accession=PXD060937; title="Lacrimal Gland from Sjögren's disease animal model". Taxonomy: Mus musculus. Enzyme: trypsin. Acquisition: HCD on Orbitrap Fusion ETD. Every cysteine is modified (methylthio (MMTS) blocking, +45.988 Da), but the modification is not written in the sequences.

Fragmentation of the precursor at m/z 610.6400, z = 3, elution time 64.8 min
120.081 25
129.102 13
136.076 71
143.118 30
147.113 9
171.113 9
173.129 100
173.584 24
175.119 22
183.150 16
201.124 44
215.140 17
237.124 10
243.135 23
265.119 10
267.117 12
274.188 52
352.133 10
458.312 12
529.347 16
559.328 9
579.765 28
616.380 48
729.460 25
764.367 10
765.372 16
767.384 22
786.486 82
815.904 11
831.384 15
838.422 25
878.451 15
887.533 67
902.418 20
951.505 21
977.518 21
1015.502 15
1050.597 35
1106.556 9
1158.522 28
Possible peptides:
1. SLADVDTILAHTM(ox)GDVR, probability 0.90
Mods: oxidation on M13
Molecular formula: C76H128N22O28S
Error: -0.4 ppm
Bond coverage: 6 of 16
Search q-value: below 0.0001
Protein: Laminin subunit beta-2 (Lamb2, Q61292)
Organism: Mus musculus
Residues whose order the peaks leave open: S1-L2, A3-I8, H11-D15
Peak identities: 173.129 a2; 175.119 y1; 201.124 b2; 274.188 y2; 767.384 y7-64; 831.384 y7; 838.422 y8-64; 902.418 y8; 951.505 y9-64; 1015.502 y9
Probable co-eluting peptide: GIYTGLSAGLLR, charge 2, m/z 610.85; its peaks: 171.113 b2; 458.312 y4; 529.347 y5; 616.380 y6; 729.460 y7; 786.486 y8; 887.533 y9; 1050.597 y10